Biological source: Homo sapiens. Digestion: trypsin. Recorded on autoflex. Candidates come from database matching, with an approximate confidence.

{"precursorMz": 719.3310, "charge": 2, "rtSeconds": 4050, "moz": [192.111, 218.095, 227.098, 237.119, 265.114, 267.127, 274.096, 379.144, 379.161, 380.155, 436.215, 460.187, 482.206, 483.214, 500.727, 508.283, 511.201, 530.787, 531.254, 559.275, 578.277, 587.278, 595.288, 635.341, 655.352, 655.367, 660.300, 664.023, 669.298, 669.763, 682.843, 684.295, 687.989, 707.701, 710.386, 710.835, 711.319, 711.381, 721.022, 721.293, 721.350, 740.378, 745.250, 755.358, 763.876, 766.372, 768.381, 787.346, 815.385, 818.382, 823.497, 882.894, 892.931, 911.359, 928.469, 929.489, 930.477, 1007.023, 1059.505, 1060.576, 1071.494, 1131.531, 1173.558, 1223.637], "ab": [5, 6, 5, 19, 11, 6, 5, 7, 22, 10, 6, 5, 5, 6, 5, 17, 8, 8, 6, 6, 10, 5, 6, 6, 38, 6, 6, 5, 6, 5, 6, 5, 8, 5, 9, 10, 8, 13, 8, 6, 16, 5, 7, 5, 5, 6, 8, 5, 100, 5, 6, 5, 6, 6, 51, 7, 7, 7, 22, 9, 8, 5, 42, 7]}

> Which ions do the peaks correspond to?
- y4, 508.283
- y5 +F, 655.352
- y6 +C(+57.02), 815.385
- y7 +L, 928.469
- y8 +M, 1059.505
- y9 +N, 1173.558
- y9++, 587.278
- b2 +TY, 265.114
- b3 +N, 379.161
- y10-NH3++, 660.300
- a2, 237.119

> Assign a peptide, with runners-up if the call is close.
TYNMLC(+57.02)FGIYR
Reliability: 0.99

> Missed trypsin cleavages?
No missed sites.

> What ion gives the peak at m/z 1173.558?
The ion at m/z 1173.558 is y9, corresponding to the last 9 residues (NMLCFGIYR), charge 1+.